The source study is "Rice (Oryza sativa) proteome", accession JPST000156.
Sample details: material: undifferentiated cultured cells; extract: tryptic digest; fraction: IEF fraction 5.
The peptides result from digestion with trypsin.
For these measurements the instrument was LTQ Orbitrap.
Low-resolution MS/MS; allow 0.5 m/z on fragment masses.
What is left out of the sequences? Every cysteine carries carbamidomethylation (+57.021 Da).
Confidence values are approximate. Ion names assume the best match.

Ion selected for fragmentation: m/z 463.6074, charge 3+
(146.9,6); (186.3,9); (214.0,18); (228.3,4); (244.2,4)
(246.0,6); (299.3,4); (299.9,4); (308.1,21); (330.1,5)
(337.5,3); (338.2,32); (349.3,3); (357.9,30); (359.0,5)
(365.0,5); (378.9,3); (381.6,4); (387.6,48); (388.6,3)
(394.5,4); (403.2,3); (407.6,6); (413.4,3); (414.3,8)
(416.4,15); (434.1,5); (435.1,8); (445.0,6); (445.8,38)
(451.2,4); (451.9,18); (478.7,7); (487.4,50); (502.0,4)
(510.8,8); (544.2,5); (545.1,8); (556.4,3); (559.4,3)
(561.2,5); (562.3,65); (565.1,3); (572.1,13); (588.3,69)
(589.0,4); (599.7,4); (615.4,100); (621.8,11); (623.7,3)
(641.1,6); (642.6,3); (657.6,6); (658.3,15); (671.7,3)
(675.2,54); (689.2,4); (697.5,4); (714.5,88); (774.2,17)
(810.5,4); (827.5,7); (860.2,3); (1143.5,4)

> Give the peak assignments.
246.0 is y2; 416.4 is y4; 615.4 is y6; 308.1 is y6^2+; 714.5 is y7; 357.9 is y7^2+; 827.5 is y8; 414.3 is y8^2+; 588.3 is y11^2+; 214.0 is b2; 562.3 is b5; 675.2 is b6; 338.2 is b6^2+; 774.2 is b7; 387.6 is b7^2+; 451.9 is b8^2+; 572.1 is b11^2+; 621.8 is b12^2+; 658.3 is b6-17; 186.3 is a2; 487.4 is y5 or b9^2+

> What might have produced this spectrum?
NVSNFLVQAGIVK - firm, 99%

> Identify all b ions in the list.
b2, b5, b6, b7, b8, b11 and b12.

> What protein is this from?
Protein translation factor SUI1 homolog (GOS2, Q0D5W6), residues 94 to 106; it is shared, with other genes numbering 1.

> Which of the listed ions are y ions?
y2, y4, y6, y7, y8 and y11.

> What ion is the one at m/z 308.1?
The peak at m/z 308.1 is y6^2+: the last 6 residues (QAGIVK), charge 2+.